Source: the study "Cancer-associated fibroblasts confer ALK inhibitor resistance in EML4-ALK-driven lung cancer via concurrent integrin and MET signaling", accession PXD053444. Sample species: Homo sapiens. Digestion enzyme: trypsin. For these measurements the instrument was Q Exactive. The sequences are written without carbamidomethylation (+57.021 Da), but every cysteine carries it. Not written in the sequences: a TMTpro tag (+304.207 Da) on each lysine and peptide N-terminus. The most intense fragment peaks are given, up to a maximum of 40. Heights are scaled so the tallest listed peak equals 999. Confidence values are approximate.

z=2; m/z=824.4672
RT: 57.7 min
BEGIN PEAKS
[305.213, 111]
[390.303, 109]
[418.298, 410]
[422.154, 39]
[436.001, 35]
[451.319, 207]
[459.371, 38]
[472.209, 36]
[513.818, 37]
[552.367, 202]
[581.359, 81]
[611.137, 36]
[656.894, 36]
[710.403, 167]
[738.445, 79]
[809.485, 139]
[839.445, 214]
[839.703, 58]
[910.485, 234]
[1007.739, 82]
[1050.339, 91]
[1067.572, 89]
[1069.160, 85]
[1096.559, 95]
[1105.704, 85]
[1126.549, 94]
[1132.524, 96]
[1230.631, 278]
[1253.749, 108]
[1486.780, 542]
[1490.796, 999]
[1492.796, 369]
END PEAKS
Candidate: IYEEAWTK
Confidence: very high
Molecular formula: C65[13C]14H120N12[15N]4O21
Explained intensity: 46%
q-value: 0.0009
From protein: N-alpha-acetyltransferase 15, NatA auxiliary subunit (NAA15, Q9BXJ9)
Location: 279-286
Taxon: Homo sapiens
Precursor neutral mass: 1646.920 Da
Residues the ladder does not order: none
Marked peaks: 451.319 y1; 552.367 y2; 738.445 y3; 809.485 y4; 1067.572 y6; 1230.631 y7; 418.298 b1; 581.359 b2; 710.403 b3; 839.445 b4; 910.485 b5; 1096.559 b6; 390.303 a1; 422.154 internal YEE; 305.213 tag ion